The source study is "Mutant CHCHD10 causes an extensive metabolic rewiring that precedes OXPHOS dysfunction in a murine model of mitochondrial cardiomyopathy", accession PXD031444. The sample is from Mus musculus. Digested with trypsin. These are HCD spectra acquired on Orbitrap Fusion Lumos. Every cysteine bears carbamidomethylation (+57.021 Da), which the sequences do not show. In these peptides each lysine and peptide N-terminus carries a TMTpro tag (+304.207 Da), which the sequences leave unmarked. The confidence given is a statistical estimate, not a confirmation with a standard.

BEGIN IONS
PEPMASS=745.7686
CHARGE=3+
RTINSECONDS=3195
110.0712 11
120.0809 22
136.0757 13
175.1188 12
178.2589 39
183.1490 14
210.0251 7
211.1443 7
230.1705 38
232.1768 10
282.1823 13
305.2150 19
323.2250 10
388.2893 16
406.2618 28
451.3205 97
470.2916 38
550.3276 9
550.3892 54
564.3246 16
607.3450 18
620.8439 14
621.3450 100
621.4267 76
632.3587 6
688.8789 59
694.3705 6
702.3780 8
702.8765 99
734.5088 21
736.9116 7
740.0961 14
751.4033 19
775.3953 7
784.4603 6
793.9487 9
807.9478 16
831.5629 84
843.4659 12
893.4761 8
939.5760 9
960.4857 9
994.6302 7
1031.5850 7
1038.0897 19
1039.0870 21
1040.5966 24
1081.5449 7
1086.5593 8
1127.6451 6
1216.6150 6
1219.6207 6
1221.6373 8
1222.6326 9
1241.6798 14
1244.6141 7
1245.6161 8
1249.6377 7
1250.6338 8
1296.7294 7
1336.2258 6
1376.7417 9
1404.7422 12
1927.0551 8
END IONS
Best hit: SKDGMNYPIAVK, 90%
Calculated mass: 2234.2915 Da | Precursor mass error: -3.3 ppm | Intensity explained: 60% | Cleavages seen: 8 of 11 | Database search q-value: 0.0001 | Organism: Mus musculus | Stretches of unproven order: S1-D3, G4-M5
Fragment assignments: 136.0757 is imm(Y), 183.1490 is int. PI-CO, 211.1443 is int. PI, 282.1823 is int. PIA, 305.2150 is tag ion, 451.3205 is y1, 470.2916 is b3++, 550.3892 is y2, 564.3246 is b5++, 621.3450 is b6++, 621.4267 is y3, 694.3705 is b7-NH3++, 702.8765 is b7++, 734.5088 is y4, 740.0961 is p-NH3+++, 751.4033 is b8++, 807.9478 is b9++, 831.5629 is y5, 843.4659 is b10++, 939.5760 is b3, 994.6302 is y6, 1127.6451 is b5, 1241.6798 is b6, 1296.7294 is y9, 1376.7417 is a7, 1404.7422 is b7